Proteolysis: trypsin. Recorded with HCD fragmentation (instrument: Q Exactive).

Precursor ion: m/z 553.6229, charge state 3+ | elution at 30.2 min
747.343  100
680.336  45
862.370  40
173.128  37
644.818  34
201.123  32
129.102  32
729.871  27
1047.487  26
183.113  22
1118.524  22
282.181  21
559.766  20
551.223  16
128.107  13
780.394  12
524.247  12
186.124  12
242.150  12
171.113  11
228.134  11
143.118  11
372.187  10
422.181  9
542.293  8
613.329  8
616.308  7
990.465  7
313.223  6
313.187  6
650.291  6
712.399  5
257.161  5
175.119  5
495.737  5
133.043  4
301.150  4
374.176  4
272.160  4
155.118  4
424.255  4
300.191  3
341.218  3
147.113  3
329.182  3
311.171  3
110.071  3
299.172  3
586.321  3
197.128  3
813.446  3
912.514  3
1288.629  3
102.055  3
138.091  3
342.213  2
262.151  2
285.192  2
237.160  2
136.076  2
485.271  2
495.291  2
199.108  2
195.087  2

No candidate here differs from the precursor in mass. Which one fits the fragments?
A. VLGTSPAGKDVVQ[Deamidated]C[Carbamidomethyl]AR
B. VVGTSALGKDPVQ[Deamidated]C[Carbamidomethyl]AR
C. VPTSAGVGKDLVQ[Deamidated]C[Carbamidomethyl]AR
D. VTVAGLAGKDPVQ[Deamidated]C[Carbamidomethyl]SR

D - VTVAGLAGKDPVQ[Deamidated]C[Carbamidomethyl]SR. Count the b and y ions that match: 4 for A, 2 for B, 3 for C and 23 for D.

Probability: 99%
Fragment matches: 175.12 [y1 +R], 262.15 [y2 +S], 422.18 [y3 +C[Carbamidomethyl]], 551.22 [y4 +Q[Deamidated]], 650.29 [y5 +V], 747.34 [y6 +P], 374.18 [y6^2], 862.37 [y7 +D], 990.47 [y8 +K], 495.74 [y8^2], 1047.49 [y9 +G], 524.25 [y9^2], 1118.52 [y10 +A], 559.77 [y10^2], 616.31 [y11^2 +L], 1288.63 [y12 +G], 644.82 [y12^2], 680.34 [y13^2 +A], 729.87 [y14^2 +V], 780.39 [y15^2 +T], 201.12 [b2 +VT], 300.19 [b3 +V], 912.51 [b10], 183.11 [b2-18], 282.18 [b3-18], 173.13 [a2], 143.12 [int. VA-28], 171.11 [int. VA], 186.12 [int. GK], 197.13 [int. PV], 228.13 [int. VAG], 242.15 [int. AGL], 257.16 [int. AGK], 272.16 [int. TVA], 299.17 [int. GLAG], 301.15 [int. GKD], 313.19 [int. AGLA], 329.18 [int. TVAG], 341.22 [int. VAGL], 372.19 [int. AGKD], 133.04 [imm C(cam)]